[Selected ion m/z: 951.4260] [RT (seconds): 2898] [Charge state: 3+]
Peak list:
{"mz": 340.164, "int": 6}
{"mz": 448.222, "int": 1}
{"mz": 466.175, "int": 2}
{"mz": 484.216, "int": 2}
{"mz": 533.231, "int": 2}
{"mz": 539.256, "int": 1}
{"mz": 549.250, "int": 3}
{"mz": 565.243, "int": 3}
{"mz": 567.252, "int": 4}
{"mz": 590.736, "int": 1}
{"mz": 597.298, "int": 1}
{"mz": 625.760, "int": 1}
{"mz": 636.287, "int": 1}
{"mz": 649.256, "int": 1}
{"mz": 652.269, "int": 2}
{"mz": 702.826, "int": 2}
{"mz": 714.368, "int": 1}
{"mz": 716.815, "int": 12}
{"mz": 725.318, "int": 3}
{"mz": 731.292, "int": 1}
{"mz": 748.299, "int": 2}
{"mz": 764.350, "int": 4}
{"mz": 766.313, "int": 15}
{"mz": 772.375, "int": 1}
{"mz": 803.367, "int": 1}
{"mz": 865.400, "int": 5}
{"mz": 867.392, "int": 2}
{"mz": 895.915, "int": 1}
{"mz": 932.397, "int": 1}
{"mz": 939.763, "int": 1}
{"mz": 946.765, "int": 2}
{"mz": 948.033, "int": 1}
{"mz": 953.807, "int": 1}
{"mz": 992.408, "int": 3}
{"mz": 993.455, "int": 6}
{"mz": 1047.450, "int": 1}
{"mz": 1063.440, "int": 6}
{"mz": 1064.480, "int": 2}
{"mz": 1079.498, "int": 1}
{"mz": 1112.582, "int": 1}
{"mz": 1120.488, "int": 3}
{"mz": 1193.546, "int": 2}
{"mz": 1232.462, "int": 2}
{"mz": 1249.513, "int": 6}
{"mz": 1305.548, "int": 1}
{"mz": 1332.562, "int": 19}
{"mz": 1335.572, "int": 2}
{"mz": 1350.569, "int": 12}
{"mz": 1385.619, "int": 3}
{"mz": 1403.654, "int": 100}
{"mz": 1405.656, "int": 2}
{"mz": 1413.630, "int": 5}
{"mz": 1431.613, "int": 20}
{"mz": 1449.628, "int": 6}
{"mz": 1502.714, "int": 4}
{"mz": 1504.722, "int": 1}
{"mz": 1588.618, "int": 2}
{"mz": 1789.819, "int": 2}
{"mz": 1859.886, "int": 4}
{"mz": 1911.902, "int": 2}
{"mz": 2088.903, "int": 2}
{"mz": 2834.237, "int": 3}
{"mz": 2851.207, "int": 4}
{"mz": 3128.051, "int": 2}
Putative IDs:
- W[Trp->Kynurenin]M[Oxidation]QVSNPEAGETVPGGQAQTGASTESGR | very likely
Formula: C115H182N36O47S; Theoretical neutral mass: 2851.2679 Da; Precursor error: -4.1 ppm; Explained intensity: 73%; Bond coverage: 16 of 27; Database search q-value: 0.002; From protein: Cornulin (CRNN, Q9UBG3); Protein's organism: Homo sapiens; Precursor neutral mass: 2851.256 Da; Order taken from the database: W1-Q3, P7-E8, P14-Q17, G21-A22, S23-T24, E25-R28
Peak assignments: 1403.654 is y15; 1431.613 is b13-H2O; 1332.562 is b12-H2O; 766.313 is b6; 1350.569 is b12; 1249.513 is b11; 1449.628 is b13; 993.455 is y10; 1063.440 is b9; 865.400 is y9; 1502.714 is y16; 764.350 is y8; 1385.619 is y15-H2O; 992.408 is b8; 565.243 is b4; 1120.488 is b10; 652.269 is b5; 1789.819 is y19; 2088.903 is b20; 1064.480 is y11; 748.299 is b6-H2O; 466.175 is b3; 636.287 is y6; 539.256 is internal-PGGQAQ; 448.222 is y4; 1047.450 is y11-NH3

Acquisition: Species: Homo sapiens. Experimental condition: material: esophageal biopsy. Cleaved with trypsin. The peptides were measured on timsTOF Pro 2.